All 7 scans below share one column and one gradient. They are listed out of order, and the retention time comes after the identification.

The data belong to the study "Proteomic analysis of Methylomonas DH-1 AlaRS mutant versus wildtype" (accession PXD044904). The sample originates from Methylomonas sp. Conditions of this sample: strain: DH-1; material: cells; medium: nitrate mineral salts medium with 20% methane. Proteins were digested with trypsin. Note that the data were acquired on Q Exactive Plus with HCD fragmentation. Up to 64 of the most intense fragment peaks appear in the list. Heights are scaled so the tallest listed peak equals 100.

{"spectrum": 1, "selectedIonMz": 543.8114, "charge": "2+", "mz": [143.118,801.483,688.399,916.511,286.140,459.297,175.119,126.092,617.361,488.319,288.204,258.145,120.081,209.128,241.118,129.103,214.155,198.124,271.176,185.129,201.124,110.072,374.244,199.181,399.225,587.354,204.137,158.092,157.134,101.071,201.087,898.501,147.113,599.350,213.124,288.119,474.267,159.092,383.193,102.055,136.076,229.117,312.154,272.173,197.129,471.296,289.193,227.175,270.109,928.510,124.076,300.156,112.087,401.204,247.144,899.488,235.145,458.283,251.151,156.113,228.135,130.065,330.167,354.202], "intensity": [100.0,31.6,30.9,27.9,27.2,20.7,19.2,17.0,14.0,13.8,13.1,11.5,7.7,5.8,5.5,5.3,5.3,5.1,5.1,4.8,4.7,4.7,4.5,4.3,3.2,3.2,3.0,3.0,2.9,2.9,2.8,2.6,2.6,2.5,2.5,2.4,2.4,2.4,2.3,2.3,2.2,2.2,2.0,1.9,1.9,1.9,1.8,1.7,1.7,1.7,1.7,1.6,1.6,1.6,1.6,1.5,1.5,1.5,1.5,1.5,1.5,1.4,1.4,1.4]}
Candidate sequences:
1. [+57.0215]-LDLAESLLR | 85%
Peaks accounted for:
102.055  imm. E
112.087  imm. R-17
143.118  a1
157.134  LA-28 internal
158.092  y1-17
175.119  y1
185.129  LA internal
199.181  LL-28 internal
201.087  AE internal
201.124  SL internal
227.175  LL internal
229.117  DL internal
258.145  a2
270.109  AES-18 internal
271.176  y2-17
286.140  b2
288.119  AES internal
288.204  y2
300.156  DLA internal
312.154  ESL-18 internal
330.167  ESL internal
399.225  b3
401.204  LAES internal
471.296  y4-17
488.319  y4
599.350  y5-18
617.361  y5
688.399  y6
801.483  y7
898.501  y8-18
899.488  y8-17
916.511  y8
Eluted at 38.1 min

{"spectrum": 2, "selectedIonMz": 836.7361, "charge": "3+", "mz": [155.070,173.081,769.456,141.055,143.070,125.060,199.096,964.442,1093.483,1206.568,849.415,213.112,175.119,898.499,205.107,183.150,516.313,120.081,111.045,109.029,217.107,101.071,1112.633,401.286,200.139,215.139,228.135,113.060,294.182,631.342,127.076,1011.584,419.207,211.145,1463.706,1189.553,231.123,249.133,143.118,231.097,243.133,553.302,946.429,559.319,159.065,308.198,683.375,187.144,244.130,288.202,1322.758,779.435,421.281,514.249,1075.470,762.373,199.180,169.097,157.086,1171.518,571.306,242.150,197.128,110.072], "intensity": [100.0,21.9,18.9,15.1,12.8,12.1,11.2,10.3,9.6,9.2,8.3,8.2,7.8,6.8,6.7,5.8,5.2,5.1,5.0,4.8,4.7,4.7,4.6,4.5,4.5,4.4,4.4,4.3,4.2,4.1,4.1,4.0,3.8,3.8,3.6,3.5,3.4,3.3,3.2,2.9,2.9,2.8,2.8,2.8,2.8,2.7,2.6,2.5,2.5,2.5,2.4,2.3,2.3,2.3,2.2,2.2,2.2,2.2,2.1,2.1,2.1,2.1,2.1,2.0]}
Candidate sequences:
1. PATSTINC[+57.0215]TVSGIIEDSMDDILR | 99%
Peaks accounted for:
169.097  b2
175.119  y1
242.150  a3
244.130  VSG internal
288.202  y2
401.286  y3
516.313  y4
553.302  b6-18
571.306  b6
631.342  y5
849.415  y7
946.429  b9
964.442  y8
1075.470  y9-18
1093.483  y9
1189.553  b12
1206.568  y10
1463.706  y13
Eluted at 54.2 min

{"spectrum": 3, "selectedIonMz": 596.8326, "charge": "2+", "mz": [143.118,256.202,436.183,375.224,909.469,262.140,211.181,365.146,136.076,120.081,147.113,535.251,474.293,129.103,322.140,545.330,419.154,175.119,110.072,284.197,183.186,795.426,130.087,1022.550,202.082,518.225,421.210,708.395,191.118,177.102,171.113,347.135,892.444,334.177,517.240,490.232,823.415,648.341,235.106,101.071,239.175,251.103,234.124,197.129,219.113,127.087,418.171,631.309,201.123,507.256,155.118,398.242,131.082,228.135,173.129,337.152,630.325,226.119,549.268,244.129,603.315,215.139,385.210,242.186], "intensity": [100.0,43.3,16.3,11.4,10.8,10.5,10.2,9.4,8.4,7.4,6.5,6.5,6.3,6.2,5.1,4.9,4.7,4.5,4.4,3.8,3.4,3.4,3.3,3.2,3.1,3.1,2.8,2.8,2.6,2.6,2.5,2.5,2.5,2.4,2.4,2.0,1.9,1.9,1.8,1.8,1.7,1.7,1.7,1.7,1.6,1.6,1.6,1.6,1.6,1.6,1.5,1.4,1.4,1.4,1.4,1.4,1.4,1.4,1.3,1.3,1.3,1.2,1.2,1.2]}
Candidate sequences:
1. [+57.0215]-LINSYAVIDK | 90%
Peaks accounted for:
129.103  y1-18
130.087  y1-17
136.076  imm. Y
143.118  a1
147.113  y1
171.113  b1
202.082  NS internal
228.135  IN internal
235.106  YA internal
244.129  y2-18
251.103  SY internal
256.202  a2
262.140  y2
284.197  b2
322.140  SYA internal
334.177  YAV internal
347.135  NSY-18 internal
365.146  NSY internal
375.224  y3
398.242  b3
421.210  SYAV internal
436.183  NSYA internal
474.293  y4
545.330  y5
630.325  b5-18
631.309  b5-17
648.341  b5
708.395  y6
795.426  y7
892.444  y8-17
909.469  y8
1022.550  y9
Eluted at 27.3 min

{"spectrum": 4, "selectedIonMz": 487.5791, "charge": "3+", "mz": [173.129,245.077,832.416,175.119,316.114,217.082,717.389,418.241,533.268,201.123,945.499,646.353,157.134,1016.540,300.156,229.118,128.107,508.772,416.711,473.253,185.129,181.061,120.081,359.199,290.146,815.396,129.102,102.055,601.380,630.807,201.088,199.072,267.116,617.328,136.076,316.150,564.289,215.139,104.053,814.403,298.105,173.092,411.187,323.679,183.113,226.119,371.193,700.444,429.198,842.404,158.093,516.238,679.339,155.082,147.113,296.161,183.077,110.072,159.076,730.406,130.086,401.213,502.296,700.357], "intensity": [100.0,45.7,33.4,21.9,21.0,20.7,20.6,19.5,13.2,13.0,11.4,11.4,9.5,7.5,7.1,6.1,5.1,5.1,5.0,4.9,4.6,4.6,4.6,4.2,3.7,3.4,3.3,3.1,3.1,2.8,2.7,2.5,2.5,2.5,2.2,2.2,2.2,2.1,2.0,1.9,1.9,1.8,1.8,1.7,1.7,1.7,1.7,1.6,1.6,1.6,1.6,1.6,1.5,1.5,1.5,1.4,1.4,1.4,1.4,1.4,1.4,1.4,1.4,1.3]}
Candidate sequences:
1. SLDEALDALDKDR | 99%
Peaks accounted for:
102.055  imm. E
157.134  AL-28 internal
158.093  y1-17
173.092  EA-28 internal
173.129  a2
175.119  y1
183.077  EA-18 internal
183.113  b2-18
185.129  AL internal
201.088  EA internal
201.123  b2
217.082  DE-28 internal
229.118  LD internal
245.077  DE internal
290.146  y2
298.105  DEA-18 internal
300.156  ALD internal
316.114  DEA internal
316.150  b3
323.679  y5^2
359.199  y6^2
371.193  ALDA internal
401.213  y3-17
416.711  y7^2
418.241  y3
429.198  LDEA internal
473.253  y8^2
508.772  y9^2
533.268  y4
564.289  y10-18^2
630.807  y11^2
646.353  y5
700.357  y6-17
717.389  y6
814.403  y7-18
815.396  y7-17
832.416  y7
945.499  y8
1016.540  y9
Eluted at 27.7 min

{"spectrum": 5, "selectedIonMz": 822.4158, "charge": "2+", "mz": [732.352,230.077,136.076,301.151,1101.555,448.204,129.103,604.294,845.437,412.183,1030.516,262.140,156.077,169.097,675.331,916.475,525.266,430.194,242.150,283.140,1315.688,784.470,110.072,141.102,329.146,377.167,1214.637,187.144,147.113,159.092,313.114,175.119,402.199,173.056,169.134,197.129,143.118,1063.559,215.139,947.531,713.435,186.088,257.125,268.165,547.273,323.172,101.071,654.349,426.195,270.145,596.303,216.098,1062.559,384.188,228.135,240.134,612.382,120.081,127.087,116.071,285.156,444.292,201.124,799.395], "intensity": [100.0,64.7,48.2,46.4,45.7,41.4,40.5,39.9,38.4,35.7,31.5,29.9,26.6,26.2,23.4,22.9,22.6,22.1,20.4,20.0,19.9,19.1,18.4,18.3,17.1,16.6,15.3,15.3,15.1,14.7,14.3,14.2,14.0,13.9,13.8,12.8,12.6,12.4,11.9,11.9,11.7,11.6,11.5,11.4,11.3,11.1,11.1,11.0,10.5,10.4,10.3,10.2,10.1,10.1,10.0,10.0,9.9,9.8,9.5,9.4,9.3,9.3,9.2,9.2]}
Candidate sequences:
1. N[+0.9840]GGVTLANAIGAGVADDK | 99%
Peaks accounted for:
129.103  y1-18
147.113  y1
173.056  b2
186.088  AN internal
187.144  TL-28 internal
197.129  TL-18 internal
201.124  VT internal
215.139  TL internal
228.135  AGV internal
230.077  b3
242.150  AIG internal
257.125  ANA internal
262.140  y2
285.156  GAGV internal
301.151  a4
329.146  b4
377.167  y3
402.199  a5
412.183  b5-18
430.194  b5
448.204  y4
525.266  b6-18
547.273  y5
596.303  b7-18
604.294  y6
675.331  y7
732.352  y8
799.395  b9
845.437  y9
916.475  y10
1030.516  y11
1101.555  y12
1214.637  y13
1315.688  y14
Eluted at 37.7 min

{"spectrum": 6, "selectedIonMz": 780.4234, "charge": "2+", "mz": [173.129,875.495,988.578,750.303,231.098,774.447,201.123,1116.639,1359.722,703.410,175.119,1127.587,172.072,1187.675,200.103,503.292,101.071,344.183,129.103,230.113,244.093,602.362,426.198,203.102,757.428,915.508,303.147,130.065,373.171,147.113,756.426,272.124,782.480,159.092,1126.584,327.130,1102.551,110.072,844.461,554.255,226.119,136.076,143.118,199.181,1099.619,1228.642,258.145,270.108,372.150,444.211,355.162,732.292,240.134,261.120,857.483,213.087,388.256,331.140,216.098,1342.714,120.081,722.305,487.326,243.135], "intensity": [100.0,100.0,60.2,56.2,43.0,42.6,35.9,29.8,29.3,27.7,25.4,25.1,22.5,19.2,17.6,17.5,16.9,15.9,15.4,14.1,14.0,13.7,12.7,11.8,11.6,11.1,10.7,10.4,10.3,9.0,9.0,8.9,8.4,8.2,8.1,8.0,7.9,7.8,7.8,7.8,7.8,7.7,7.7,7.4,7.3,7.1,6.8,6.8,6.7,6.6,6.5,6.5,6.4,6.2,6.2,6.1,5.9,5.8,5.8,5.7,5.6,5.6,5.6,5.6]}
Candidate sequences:
1. TVGDAQLTATVTNLR | 99%
Peaks accounted for:
101.071  imm. Q
173.129  a2
175.119  y1
200.103  AQ internal
201.123  b2
216.098  TN internal
240.134  b3-18
244.093  GDA internal
258.145  b3
272.124  VGD internal
355.162  b4-18
372.150  GDAQ internal
373.171  b4
426.198  b5-18
444.211  b5
503.292  y4
554.255  b6-18
602.362  y5
703.410  y6
757.428  y7-17
774.447  y7
857.483  y8-18
875.495  y8
988.578  y9
1099.619  y10-17
1116.639  y10
1187.675  y11
1359.722  y13
Eluted at 28.5 min

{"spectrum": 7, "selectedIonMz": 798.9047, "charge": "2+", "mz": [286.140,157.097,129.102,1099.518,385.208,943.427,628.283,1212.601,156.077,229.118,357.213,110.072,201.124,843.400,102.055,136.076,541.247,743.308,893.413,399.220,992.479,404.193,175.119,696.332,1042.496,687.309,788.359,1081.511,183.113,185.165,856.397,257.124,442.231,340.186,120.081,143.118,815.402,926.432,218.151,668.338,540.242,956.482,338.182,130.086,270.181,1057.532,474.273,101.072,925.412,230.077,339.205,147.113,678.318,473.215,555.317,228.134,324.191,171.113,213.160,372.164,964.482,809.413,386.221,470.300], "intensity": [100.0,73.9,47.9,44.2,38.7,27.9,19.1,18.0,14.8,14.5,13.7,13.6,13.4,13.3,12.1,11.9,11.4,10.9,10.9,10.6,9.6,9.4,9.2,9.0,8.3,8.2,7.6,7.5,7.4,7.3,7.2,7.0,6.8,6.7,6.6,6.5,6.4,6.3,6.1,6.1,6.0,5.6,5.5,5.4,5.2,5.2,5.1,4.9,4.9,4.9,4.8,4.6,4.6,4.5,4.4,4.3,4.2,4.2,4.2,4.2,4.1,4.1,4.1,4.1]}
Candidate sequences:
1. GVEVIGVSIDSHFTH | 99%
Peaks accounted for:
102.055  imm. E
110.072  imm. H
120.081  imm. F
129.102  a2
143.118  IG-28 internal
156.077  y1
157.097  b2
171.113  IG internal
183.113  SI-18 internal
185.165  VI-28 internal
201.124  SI internal
213.160  VI internal
229.118  VE internal
257.124  y2
270.181  VIG internal
286.140  b3
357.213  a4
372.164  SHF internal
385.208  b4
404.193  y3
473.215  SHFT internal
541.247  y4
555.317  b6
628.283  y5
743.308  y6
856.397  y7
925.412  y8-18
943.427  y8
1042.496  y9
1081.511  y10-18
1099.518  y10
1212.601  y11
Eluted at 31.1 min